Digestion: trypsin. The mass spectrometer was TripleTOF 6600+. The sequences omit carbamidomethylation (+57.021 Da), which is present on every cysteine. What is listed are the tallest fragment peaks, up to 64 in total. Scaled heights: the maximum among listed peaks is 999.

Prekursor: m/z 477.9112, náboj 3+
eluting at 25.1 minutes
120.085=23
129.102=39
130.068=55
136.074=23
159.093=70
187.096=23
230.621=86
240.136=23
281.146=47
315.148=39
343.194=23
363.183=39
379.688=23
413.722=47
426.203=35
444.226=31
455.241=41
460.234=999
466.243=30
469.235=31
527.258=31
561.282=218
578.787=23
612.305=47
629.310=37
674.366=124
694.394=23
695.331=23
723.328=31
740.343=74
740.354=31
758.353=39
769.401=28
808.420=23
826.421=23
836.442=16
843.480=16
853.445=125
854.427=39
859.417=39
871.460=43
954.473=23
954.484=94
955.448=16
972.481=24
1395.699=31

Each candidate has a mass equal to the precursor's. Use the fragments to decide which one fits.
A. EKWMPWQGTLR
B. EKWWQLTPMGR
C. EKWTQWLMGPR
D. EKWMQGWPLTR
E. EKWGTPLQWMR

B, that is, EKWWQLTPMGR. Matched ions (b and y): 2 for A, 12 for B, 6 for C, 3 for D and 3 for E.

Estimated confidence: 99%
What each peak is:
159.09,immonium W
230.62,y4^2
240.14,b2-H2O
281.15,y5^2
315.15,internal WQ
363.18,y3
379.69,b5^2
444.23,b3
460.23,y4
561.28,y5
578.79,y9-H2O^2
612.31,b4-H2O
629.31,b10^2
674.37,y6
740.35,b5-H2O
758.35,b5
853.45,b6-H2O
854.43,b6-NH3
871.46,b6
954.48,b7-H2O
972.48,b7